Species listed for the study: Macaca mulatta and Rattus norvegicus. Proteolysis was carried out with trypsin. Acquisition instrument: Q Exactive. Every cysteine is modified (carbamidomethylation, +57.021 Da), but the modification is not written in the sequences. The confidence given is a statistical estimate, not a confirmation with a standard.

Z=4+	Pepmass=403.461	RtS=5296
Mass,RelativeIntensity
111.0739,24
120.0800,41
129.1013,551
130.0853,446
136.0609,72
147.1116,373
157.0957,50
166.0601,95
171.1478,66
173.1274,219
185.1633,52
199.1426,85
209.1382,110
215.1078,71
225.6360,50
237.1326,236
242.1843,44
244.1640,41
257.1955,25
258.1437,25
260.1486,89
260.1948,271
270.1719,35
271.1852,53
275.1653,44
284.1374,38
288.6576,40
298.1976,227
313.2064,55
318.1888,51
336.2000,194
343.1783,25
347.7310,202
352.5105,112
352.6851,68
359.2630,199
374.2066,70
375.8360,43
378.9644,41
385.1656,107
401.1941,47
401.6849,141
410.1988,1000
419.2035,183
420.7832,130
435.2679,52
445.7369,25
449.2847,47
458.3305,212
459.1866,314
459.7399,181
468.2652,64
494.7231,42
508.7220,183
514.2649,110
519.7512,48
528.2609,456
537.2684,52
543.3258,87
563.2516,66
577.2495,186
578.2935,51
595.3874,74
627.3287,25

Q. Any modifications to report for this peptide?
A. Yes, modified as follows: phosphorylation on S4.

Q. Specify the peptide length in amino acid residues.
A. 13 residues long.

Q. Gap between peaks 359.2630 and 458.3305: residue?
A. The interval measures 99.0675 and matches valine (V), residue mass 99.0684.

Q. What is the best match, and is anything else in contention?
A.
#1 RRHS[+79.9663]GQDVHVVLK | 0.99

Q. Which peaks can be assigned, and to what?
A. 129.1013: y1-H2O | 130.0853: y1-NH3 | 147.1116: y1 | 171.1478: internal-VV-CO | 199.1426: internal-VV | 209.1382: internal-VH-CO | 225.6360: b3²⁺ | 237.1326: internal-VH | 242.1843: y2-H2O | 260.1486: b4-H3PO4²⁺ | 260.1948: y2 | 288.6576: b5-H3PO4²⁺ | 298.1976: y5²⁺ | 313.2064: b2 | 336.2000: internal-VHV | 347.7310: y6²⁺ | 352.6851: b6-H3PO4²⁺ | 359.2630: y3 | 378.9644: parent-H3PO4⁴⁺ | 385.1656: b9³⁺ | 410.1988: b7-H3PO4²⁺ | 435.2679: internal-VHVV | 449.2847: internal-HVVL | 458.3305: y4 | 459.1866: b7²⁺ | 508.7220: b8²⁺ | 528.2609: b9-H3PO4²⁺ | 577.2495: b9²⁺ | 595.3874: y5 | 627.3287: b11-H3PO4²⁺

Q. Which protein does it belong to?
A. NSFL1 cofactor p47 (Nsfl1c, O35987, Rattus norvegicus), residues 173 to 185.

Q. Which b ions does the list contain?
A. b2, b3, b7, b8 and b9.

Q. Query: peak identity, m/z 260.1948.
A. Ion: y2. m/z: 260.1948. Corresponds to the last 2 residues (LK), charge 1+.